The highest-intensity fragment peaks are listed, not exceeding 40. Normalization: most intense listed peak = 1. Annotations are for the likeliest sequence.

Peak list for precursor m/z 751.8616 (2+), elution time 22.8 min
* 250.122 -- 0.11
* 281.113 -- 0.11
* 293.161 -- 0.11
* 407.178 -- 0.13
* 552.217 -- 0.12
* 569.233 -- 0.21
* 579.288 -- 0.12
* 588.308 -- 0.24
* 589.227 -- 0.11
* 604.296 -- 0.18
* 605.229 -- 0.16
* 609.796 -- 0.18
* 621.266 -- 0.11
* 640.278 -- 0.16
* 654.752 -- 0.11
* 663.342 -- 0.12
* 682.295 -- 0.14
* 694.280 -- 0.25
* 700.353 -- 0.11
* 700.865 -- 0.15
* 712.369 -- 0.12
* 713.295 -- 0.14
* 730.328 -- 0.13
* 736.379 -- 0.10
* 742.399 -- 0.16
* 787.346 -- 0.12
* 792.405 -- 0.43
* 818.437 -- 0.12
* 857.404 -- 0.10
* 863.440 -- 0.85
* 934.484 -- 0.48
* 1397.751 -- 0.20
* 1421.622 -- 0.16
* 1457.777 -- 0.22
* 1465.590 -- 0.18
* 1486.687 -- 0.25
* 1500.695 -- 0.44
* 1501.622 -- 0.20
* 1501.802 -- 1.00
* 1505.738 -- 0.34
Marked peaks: none
Candidate peptides: none found
Precursor neutral mass: 1501.709 Da

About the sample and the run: Digestion of the proteins employed trypsin. Source instrument: timsTOF Pro.